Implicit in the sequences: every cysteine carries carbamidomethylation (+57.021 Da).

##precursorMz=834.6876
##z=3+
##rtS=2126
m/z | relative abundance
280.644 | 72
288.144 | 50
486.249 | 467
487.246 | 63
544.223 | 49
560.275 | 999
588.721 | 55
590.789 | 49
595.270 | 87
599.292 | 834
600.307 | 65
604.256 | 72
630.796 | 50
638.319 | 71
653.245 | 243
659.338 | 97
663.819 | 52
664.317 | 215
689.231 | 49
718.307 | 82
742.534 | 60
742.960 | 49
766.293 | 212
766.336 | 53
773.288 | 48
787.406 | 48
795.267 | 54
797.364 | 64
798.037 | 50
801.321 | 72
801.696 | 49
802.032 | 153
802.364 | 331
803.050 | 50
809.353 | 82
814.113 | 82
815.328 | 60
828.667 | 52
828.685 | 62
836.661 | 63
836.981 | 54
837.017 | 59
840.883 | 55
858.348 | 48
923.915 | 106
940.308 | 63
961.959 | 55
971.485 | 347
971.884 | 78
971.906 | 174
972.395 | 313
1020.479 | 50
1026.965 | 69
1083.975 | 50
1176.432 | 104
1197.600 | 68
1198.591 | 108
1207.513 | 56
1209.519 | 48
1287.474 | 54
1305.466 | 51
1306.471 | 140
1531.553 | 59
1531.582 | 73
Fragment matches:
- 280.644: y6^2
- 486.249: y10^2
- 560.275: y6
- 588.721: b10^2
- 590.789: y12-NH3^2
- 595.270: b6-H3PO4
- 599.292: y12^2
- 604.256: b11-H3PO4^2
- 638.319: internal PEPSQV
- 653.245: b11^2
- 659.338: y7
- 663.819: y13^2
- 766.293: b13^2
- 787.406: y8
- 802.032: parent-H3PO4^3
- 802.364: parent-H3PO4^3 iso1
- 809.353: b15-H3PO4^2
- 828.685: parent-H2O^3
- 858.348: b15^2
- 961.959: y18^2
- 971.485: y10
- 971.906: b17^2
- 1083.975: y20^2
- 1176.432: b10
- 1197.600: y12
- 1207.513: b11-H3PO4
- 1287.474: b11-H2O
- 1305.466: b11
- 1531.582: b13
Suggested sequence: S(ph)PADELSHCVEPEPSQVPGGSSR
Match probability: 90%
Also possible: nothing close
Mods: phosphorylation on S1
Monoisotopic mass: 2501.0530 Da
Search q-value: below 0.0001
Protein match: Synaptotagmin-like protein 2 (SYTL2, Q9HCH5)

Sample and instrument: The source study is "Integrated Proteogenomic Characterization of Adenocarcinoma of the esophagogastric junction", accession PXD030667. Source organism: Homo sapiens. For digestion, trypsin was used. Instrument | autoflex.